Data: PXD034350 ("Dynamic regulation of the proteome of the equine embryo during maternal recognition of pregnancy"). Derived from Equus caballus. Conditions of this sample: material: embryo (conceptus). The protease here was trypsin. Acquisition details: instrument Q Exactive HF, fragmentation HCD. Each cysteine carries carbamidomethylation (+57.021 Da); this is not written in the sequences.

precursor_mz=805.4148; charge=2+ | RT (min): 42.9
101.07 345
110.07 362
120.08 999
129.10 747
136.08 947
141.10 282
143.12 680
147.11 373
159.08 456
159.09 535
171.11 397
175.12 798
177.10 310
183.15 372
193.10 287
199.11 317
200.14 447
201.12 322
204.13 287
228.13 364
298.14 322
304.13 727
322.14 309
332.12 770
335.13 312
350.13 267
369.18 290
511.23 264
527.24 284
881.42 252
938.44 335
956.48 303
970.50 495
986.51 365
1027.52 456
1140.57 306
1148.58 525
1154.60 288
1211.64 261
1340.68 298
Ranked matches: unassigned
Observed mass: 1608.815 Da